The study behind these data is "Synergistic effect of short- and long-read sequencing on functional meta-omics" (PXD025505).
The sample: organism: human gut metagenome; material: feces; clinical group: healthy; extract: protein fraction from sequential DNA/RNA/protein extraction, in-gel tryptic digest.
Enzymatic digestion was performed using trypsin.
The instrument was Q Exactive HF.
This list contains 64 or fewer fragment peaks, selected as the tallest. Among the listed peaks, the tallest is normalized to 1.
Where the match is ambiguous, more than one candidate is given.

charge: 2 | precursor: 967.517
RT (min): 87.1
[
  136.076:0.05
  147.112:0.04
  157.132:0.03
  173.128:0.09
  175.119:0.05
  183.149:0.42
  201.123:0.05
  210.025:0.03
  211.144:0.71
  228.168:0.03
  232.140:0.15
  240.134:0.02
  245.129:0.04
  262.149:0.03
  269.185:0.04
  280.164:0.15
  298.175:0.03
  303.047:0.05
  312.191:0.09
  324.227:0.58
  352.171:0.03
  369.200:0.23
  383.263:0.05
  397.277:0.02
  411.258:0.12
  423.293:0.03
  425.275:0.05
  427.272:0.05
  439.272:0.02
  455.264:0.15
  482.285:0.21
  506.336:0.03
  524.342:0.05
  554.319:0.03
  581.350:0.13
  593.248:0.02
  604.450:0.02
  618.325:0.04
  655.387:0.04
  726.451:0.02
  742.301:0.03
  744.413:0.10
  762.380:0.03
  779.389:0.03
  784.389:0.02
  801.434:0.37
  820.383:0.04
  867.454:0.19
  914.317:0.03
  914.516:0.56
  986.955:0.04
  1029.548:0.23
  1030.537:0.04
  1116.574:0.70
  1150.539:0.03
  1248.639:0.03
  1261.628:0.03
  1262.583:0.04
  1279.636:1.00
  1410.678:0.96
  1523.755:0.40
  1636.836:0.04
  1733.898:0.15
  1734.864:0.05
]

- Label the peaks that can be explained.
  1279.636	y11
1410.678	y12
211.144	internal-PL
1116.574	y10
324.227	internal-PLL
914.516	y8
183.149	internal-PL-CO
1523.755	y13
801.434	y7
1029.548	y9
369.200	y3
482.285	y4
867.454	y15^2
1733.898	y15
455.264	internal-PLLM
232.140	y2
280.164	b3-H2O
581.350	y5
411.258	b4
744.413	y6
312.191	internal-TPL
173.128	a2
383.263	a4
136.076	Imm-Y
175.119	y1
201.123	b2
425.275	internal-TPLL
524.342	b5
1636.836	y14
245.129	internal-LM
655.387	b6
1261.628	y11-H2O
762.380	y13^2
298.175	b3
352.171	y3-NH3
506.336	b5-H2O

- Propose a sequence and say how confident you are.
  VTPLLMYSDLGYVIHGR (0.99)

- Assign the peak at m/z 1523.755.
  The annotation at m/z 1523.755 is y13, which stands for the last 13 residues (LMYSDLGYVIHGR), charge 1+.

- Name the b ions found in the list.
  b2, b3, b4, b5 and b6.

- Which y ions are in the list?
  y1, y2, y3, y4, y5, y6, y7, y8, y9, y10, y11, y12, y13, y14 and y15.